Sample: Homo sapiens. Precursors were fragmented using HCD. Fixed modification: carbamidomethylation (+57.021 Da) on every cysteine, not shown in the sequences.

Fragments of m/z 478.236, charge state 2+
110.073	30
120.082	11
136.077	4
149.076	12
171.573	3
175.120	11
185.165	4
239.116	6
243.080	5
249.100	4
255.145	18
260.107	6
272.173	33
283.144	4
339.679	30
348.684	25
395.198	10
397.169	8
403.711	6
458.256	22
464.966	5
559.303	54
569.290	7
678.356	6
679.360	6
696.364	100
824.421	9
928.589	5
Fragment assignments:
175.120	y1 +R
272.173	y2 +P
458.256	y3 +W
559.303	y4 +T
696.364	y5 +H
348.684	y5++
824.421	y6 +Q
260.107	b2 +MQ
397.169	b3 +H
255.145	y2-NH3
678.356	y5-H2O
339.679	y5-H2O++
403.711	y6-H2O++
243.080	b2-NH3
239.116	int HT
110.073	imm. H
Peptide candidates:
- MQHTWPR [99%]
Mods: none; Protein's organism: Homo sapiens; Neutral mass: 954.457 Da